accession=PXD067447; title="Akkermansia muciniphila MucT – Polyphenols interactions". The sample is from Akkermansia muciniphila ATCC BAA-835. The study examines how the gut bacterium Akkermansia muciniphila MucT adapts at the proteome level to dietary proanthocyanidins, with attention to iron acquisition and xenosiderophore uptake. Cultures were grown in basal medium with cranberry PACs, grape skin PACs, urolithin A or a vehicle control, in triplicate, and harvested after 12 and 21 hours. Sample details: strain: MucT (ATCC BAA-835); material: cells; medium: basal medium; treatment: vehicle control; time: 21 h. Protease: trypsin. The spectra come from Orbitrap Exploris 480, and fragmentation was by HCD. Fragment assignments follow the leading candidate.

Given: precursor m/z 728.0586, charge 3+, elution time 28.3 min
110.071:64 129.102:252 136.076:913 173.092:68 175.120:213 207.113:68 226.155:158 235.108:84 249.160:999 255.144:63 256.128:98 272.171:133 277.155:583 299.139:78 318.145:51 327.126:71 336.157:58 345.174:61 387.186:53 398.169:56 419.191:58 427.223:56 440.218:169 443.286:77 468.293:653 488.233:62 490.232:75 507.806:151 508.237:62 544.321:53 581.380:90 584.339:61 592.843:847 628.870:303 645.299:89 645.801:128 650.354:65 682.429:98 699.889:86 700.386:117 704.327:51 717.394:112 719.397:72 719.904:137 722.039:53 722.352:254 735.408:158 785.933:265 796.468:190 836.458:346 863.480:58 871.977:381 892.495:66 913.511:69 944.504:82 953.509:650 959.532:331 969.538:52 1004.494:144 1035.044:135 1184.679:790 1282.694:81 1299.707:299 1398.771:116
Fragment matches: {"y1 +R": 175.120, "y2 +P": 272.171, "y4 +PV": 468.293, "y5 +I": 581.380, "y6 +T": 682.429, "y7 +N": 796.468, "y8 +Y": 959.532, "y9++ +K": 544.321, "y10 +P": 1184.679, "y10++": 592.843, "y11 +D": 1299.707, "y11++": 650.354, "y12 +V": 1398.771, "y12++": 699.889, "y13++ +A": 735.408, "y14++ +T": 785.933, "y15++ +T": 836.458, "y16++ +A": 871.977, "y17++ +Y": 953.509, "y18++ +Y": 1035.044, "b2 +IY": 277.155, "b3 +Y": 440.218, "y2-NH3": 255.144, "y17-H2O++": 944.504, "a2": 249.160, "internal AT": 173.092, "internal YA-CO": 207.113, "internal PK": 226.155, "internal YA": 235.108, "internal YAT-H2O": 318.145, "internal YAT": 336.157, "internal TAVD": 387.186, "internal YYA": 398.169, "internal PKYNTI": 717.394, "Imm-Y": 136.076, "y12++ iso1": 700.386}
Proposed peptide: IYYATTAVDPKYNTIPVPR
Certainty: 0.99
Modified residues: none | Chemical formula: C102H156N24O29 | Bonds covered: 17 of 18 | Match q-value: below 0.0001 | Taxon: Akkermansia muciniphila